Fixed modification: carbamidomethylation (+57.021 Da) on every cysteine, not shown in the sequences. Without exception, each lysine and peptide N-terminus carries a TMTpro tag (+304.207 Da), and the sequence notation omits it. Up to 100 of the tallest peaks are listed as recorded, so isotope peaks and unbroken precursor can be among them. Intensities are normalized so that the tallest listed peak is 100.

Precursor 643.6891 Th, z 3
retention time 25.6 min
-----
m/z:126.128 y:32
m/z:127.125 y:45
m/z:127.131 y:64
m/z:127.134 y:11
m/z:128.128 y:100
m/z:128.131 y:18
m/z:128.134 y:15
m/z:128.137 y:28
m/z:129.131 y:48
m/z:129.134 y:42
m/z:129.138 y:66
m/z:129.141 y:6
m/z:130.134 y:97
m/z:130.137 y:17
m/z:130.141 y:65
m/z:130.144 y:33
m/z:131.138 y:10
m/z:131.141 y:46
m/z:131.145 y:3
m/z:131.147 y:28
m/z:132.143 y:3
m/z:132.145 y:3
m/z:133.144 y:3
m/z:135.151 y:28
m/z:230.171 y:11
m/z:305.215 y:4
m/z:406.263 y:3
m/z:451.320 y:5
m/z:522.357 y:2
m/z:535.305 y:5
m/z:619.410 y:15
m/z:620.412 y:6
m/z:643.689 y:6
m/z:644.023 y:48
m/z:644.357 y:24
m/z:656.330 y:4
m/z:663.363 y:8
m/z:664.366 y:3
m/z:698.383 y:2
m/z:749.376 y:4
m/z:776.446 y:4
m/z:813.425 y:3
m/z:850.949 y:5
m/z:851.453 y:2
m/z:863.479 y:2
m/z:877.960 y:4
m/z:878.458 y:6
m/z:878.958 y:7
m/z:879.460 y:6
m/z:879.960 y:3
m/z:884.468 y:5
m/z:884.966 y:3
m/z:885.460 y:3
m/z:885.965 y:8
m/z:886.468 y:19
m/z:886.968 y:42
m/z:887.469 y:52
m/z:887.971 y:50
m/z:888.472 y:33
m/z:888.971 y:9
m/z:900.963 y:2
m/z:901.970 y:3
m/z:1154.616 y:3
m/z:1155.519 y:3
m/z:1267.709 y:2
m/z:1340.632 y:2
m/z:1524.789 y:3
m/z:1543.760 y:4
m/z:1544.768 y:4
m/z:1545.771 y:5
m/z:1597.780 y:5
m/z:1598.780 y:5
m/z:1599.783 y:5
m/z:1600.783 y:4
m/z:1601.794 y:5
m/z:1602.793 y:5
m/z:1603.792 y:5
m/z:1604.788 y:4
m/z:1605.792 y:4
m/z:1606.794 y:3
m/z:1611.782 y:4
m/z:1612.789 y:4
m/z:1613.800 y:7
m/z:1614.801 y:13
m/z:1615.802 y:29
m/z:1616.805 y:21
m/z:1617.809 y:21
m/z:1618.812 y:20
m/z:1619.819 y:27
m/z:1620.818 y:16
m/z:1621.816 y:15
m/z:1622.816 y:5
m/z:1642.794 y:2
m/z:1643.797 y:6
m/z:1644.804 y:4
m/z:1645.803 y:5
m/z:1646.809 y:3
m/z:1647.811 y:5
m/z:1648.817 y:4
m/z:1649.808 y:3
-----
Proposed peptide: TEQLSCMRPAK
Probability: 90%
PTMs: only the fixed ones | Formula: C69[13C]14H143N19[15N]4O24S2 | Precursor mass error: -0.7 ppm | Matched intensity: 58% | Bonds covered: 8 of 10 | Organism: Homo sapiens | Observed mass: 1928.045 Da | Order taken from the database: C6-R8
Ion assignments:
y1	451.320
y2	522.357
y3	619.410
b1	406.263
b2	535.305
b3	663.363
b4	776.446
b5	863.479
parent³⁺	643.689
whole tag	305.215
reporter	126.128
reporter	127.125
reporter	127.131
reporter	127.134
reporter	128.128
reporter	128.131
reporter	128.134
reporter	128.137
reporter	129.131
reporter	129.134
reporter	129.138
reporter	129.141
reporter	130.134
reporter	130.137
reporter	130.141
reporter	130.144
reporter	131.138
reporter	131.141
reporter	131.145
reporter	131.147
reporter	132.143
reporter	132.145
reporter	133.144
reporter	135.151
y3 M+1	620.412
b3 M+1	664.366

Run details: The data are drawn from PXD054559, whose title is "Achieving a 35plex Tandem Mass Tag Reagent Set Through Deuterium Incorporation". The biological source of the sample is Homo sapiens. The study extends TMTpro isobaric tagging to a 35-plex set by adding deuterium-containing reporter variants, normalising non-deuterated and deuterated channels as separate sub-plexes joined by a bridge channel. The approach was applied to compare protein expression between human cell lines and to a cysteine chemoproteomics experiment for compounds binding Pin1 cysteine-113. Experimental condition: material: cells. The proteins underwent trypsin digestion. Fragmentation was carried out by HCD.